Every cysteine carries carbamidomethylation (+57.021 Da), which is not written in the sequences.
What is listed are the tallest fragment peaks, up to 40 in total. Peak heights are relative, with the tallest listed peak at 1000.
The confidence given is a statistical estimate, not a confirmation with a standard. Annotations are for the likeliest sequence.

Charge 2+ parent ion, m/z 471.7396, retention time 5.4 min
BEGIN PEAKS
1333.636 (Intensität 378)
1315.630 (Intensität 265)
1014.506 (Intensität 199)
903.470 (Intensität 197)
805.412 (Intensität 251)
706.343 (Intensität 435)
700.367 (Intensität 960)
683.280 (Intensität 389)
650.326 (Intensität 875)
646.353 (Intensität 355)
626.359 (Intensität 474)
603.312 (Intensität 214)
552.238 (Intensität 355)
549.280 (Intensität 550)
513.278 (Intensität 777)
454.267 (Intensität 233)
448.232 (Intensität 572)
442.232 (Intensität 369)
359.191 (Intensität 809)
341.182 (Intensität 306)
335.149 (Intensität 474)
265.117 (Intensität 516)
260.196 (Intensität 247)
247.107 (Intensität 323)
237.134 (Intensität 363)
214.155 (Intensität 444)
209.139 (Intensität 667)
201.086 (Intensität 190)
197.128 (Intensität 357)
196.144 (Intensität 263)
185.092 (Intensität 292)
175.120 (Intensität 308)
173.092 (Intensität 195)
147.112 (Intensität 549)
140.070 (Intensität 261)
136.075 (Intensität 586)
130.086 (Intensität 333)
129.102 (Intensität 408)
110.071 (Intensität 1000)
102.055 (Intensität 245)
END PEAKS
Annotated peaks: 147.112 [y(1)+ +K]; 260.196 [y(2)+ +L]; 706.343 [y(6)+]; 805.412 [y(7)+ +V]; 237.134 [b(2)+ +HV]; 552.238 [b(5)+ +ADE]; 683.280 [b(6)+ +M]; 129.102 [y(1)-H2O+]; 130.086 [y(1)-NH3+]; 209.139 [a(2)+]; 102.055 [Imm-E]; 110.071 [Imm-H]
Best match: HVADEMLK
Estimated probability: 0.99
Modified residues: none | Bonds covered: 5 of 7 | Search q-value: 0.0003 | Precursor neutral mass: 941.465 Da | Residues the ladder does not order: A3-E5

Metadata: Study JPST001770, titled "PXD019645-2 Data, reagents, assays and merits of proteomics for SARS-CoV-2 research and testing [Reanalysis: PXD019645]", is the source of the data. Enzyme: trypsin. Tandem mass spectra were obtained on Orbitrap Fusion Lumos.